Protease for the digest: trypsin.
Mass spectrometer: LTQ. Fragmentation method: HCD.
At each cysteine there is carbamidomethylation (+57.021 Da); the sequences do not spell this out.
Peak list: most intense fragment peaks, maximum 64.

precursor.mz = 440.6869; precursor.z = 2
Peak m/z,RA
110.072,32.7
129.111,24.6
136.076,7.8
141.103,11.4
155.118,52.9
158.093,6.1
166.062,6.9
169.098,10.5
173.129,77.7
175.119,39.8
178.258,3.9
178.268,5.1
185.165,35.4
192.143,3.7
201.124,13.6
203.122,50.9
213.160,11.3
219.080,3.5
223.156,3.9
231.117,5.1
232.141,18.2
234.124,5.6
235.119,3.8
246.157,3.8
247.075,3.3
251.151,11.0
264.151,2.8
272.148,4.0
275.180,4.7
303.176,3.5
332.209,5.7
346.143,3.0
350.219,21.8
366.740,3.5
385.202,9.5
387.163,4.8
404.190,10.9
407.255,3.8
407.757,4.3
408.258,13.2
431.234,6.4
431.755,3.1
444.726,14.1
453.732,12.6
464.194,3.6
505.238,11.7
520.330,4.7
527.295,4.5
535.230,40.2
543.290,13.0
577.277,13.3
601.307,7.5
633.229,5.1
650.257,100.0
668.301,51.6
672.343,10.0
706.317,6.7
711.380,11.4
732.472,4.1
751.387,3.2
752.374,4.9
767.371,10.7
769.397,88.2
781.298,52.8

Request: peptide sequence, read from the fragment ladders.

Precursor m/z = 440.6869, charge = 2+, neutral mass = 879.359 Da.

y ions read from the C-terminal end; the starting point is water plus a proton (19.018):
y1 175.119: +156.101 = R
y3 404.190: +229.071 = perhaps D + N (order unknown)
y4 535.230: +131.040 = M
y5 650.257: +115.027 = D
y6 781.298: +131.041 = M
Mass difference, last y ion to MH+: 99.07 = V

The b series is read from the N-terminus and starts from a proton (1.007):
b2 231.117: +230.110 = perhaps E + T, or M + V (order unknown)
b3 346.143: +115.026 = D

Reading, N- to C-terminus: VMDM<gap 229.071>R (unresolved stretches are given as masses).

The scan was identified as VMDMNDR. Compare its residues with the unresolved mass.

229.071 = ND (calculated 229.070)
Total: 879.358 Da calculated, 879.359 Da from the precursor.

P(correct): 99%
Matched peaks:
158.093 → y1-NH3+
175.119 → y1+
203.122 → a2+
231.117 → b2+
346.143 → b3+
387.163 → y3-NH3+
404.190 → y3+
535.230 → y4+
633.229 → y5-NH3+
650.257 → y5+
781.298 → y6+